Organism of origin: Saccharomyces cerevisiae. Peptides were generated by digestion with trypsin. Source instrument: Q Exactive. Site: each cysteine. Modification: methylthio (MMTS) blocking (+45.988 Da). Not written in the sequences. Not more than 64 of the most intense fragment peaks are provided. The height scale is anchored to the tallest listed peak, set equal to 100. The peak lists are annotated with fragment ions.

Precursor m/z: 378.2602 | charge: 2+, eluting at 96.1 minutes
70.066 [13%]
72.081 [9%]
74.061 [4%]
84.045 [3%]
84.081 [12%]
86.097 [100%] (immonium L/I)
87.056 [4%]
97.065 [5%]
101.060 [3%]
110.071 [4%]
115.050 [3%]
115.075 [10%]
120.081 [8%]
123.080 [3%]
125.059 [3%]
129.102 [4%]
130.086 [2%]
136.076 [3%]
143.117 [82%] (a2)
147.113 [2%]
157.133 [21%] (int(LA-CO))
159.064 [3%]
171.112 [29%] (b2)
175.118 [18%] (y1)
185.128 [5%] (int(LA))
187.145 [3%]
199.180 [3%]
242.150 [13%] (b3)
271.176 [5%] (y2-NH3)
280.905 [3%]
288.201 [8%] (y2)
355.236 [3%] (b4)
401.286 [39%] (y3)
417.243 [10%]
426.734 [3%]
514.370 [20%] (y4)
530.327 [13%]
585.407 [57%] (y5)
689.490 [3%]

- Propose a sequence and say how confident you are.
  GLAIIIR
Conf.: very strong, 99%
Other candidates: none

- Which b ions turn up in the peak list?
  b2, b3 and b4.

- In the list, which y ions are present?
  y1, y2, y3, y4 and y5.